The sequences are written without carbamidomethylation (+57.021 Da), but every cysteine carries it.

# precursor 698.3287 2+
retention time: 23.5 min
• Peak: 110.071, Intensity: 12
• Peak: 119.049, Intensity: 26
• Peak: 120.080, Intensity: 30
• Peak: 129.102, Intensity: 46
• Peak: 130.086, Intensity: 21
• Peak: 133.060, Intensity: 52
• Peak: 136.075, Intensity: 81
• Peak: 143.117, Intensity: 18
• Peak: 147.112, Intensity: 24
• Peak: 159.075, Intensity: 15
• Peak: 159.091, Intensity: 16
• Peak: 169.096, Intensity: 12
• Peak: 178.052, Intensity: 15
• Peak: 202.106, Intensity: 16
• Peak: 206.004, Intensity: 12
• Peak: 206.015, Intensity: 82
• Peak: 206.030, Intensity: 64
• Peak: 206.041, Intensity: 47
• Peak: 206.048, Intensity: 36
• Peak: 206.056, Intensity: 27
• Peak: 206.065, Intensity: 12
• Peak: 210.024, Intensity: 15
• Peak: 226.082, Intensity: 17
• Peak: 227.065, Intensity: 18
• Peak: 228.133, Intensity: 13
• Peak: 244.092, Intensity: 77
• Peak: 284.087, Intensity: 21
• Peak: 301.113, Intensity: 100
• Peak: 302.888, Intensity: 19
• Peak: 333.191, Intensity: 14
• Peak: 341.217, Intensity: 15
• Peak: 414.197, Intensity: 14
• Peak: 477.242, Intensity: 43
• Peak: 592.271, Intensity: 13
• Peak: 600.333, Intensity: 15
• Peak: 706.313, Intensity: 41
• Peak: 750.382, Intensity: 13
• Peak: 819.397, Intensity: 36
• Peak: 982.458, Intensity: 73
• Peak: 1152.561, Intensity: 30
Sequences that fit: {"DQGLYINDGSWK": "99%"}
PTMs: none
Formula: C62H90N16O21
Backbone bonds with an ion: 9 of 11
Species: Mus musculus
Observed mass: 1394.643 Da
Peak identities: b3 301.11, immonium Y 136.08, b2 244.09, y8 982.46, y1-18 129.10, y4 477.24, y6 706.31, y7 819.40, y10 1152.56, y1 147.11, b3-17 284.09, y1-17 130.09, b2-17 227.07, b2-18 226.08, immonium W 159.09, b4 414.20, y2 333.19, y5 592.27, int. IN 228.13

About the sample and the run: Taxon: Mus musculus. The sample: genotype: wild type; treatment: anti-DBT antibody pull-down. The protease here was trypsin. The spectra come from Q Exactive, and fragmentation was by HCD.